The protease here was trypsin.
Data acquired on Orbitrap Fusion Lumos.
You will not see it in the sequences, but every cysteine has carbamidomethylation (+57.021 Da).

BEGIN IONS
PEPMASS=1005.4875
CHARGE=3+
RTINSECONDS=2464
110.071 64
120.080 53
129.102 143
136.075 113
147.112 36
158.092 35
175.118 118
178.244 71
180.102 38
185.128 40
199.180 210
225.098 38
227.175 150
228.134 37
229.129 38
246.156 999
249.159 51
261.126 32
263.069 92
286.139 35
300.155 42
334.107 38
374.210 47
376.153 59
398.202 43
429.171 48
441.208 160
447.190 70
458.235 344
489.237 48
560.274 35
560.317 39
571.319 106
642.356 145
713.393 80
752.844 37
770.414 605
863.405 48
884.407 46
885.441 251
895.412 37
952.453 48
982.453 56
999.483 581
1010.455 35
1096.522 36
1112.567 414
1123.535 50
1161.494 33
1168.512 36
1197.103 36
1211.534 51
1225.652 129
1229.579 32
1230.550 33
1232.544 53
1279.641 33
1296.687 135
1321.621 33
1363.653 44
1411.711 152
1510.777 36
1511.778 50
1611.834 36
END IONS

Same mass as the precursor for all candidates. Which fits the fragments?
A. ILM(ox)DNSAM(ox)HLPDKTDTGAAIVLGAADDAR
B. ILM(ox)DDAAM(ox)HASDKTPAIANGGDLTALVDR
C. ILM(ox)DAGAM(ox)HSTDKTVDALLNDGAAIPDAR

(C)
Matched b and y ions per candidate: 5 for A, 4 for B and 21 for C.

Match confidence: secure, 99%
Annotation: 175.118 y1, 246.156 y2, 458.235 y4, 571.319 y5, 642.356 y6, 713.393 y7, 770.414 y8, 885.441 y9, 999.483 y10, 1112.567 y11, 1225.652 y12, 1296.687 y13, 1411.711 y14, 1510.777 y15, 1611.834 y16, 227.175 b2, 374.210 b3, 489.237 b4, 560.274 b5, 752.844 b14(2+), 895.412 b17(2+), 158.092 y1-NH3, 229.129 y2-NH3, 441.208 y4-NH3, 982.453 y10-NH3, 1211.534 b12-CH4SO, 199.180 a2, 185.128 internal AL, 225.098 internal HS, 228.134 internal LN, 261.126 internal LM(ox), 263.069 internal M(ox)D, 286.139 internal VDA, 300.155 internal DAL, 334.107 internal M(ox)DA, 376.153 internal LM(ox)D, 447.190 internal LM(ox)DA, 110.071 immonium H, 1511.778 y15 isotope